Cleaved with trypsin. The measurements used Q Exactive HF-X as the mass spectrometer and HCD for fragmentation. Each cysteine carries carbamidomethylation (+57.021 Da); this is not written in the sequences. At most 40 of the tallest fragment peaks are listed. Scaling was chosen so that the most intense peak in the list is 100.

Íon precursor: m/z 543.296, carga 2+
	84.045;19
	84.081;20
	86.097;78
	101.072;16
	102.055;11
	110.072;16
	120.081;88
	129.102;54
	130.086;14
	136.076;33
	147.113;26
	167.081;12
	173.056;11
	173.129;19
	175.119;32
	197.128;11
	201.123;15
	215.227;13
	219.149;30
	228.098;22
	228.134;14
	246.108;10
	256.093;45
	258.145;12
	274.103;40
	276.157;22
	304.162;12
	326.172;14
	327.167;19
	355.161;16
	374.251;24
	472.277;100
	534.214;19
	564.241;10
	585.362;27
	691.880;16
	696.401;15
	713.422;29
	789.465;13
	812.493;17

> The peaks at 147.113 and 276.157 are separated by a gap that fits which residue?
A residue mass of 129.043, that of glutamate (E), matches the observed gap of 129.044.

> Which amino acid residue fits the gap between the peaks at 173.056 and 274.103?
A residue mass of 101.048, that of threonine (T), matches the observed gap of 101.047.

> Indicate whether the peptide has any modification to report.
No.

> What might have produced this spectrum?
DGTVQIPVEK
Probability correct: 0.99

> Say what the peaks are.
472.277 → y4
86.097 → imm. L/I
129.102 → y1-H2O
256.093 → b3-H2O
274.103 → b3
713.422 → y6
585.362 → y5
147.113 → y1
276.157 → y2
84.081 → imm. K-NH3
173.129 → TV-CO internal
84.045 → imm. E-H2O
812.493 → y7
101.072 → imm. Q
355.161 → b4-H2O
201.123 → TV internal
696.401 → y6-NH3
326.172 → PVE internal
228.134 → VQ internal
130.086 → y1-NH3
258.145 → y2-H2O
102.055 → imm. E
197.128 → PV internal
173.056 → b2
246.108 → a3

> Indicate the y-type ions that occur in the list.
y1, y2, y4, y5, y6 and y7.